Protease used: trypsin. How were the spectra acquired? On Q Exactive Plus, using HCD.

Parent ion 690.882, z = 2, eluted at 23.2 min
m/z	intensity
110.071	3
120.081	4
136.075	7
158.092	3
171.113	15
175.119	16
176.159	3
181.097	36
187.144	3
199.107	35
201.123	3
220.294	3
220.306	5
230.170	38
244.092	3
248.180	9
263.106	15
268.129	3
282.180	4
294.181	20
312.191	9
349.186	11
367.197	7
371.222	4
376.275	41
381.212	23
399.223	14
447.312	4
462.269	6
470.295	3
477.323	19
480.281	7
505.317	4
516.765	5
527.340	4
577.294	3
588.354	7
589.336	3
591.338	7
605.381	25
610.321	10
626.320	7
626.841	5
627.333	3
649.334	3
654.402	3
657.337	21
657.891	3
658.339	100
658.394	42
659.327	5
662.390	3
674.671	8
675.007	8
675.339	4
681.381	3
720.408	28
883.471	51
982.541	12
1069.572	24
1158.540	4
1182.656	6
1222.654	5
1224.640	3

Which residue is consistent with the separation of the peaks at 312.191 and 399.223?
Gap 87.032: serine (S), residue mass 87.032.

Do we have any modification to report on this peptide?
Yes; a TMT 6/10/11-plex tag on K10.

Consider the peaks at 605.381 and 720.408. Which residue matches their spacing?
A difference of 115.027 is observed; it matches aspartate (D), residue mass 115.027.

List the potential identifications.
* PTISVYDQTK(tmt) [99%]

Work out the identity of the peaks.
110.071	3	?
120.081	4	?
136.075	7	imm. Y
158.092	3	?
171.113	15	a2
175.119	16	?
176.159	3	?
181.097	36	b2-H2O
187.144	3	?
199.107	35	b2
201.123	3	int(IS)
220.294	3	?
220.306	5	?
230.170	38	whole tag
244.092	3	int(DQ)
248.180	9	?
263.106	15	?
268.129	3	?
282.180	4	?
294.181	20	b3-H2O
312.191	9	b3
349.186	11	?
367.197	7	?
371.222	4	?
376.275	41	y1
381.212	23	b4-H2O
399.223	14	b4
447.312	4	?
462.269	6	?
470.295	3	?
477.323	19	y2
480.281	7	b5-H2O
505.317	4	?
516.765	5	?
527.340	4	?
577.294	3	?
588.354	7	y3-NH3
589.336	3	?
591.338	7	?
605.381	25	y3
610.321	10	?
626.320	7	?
626.841	5	?
627.333	3	?
649.334	3	?
654.402	3	?
657.337	21	?
657.891	3	?
658.339	100	?
658.394	42	?
659.327	5	?
662.390	3	?
674.671	8	?
675.007	8	?
675.339	4	?
681.381	3	?
720.408	28	y4
883.471	51	y5
982.541	12	y6
1069.572	24	y7
1158.540	4	?
1182.656	6	y8
1222.654	5	?
1224.640	3	?

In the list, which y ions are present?
y1, y2, y3, y4, y5, y6, y7 and y8.

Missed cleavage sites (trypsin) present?
No.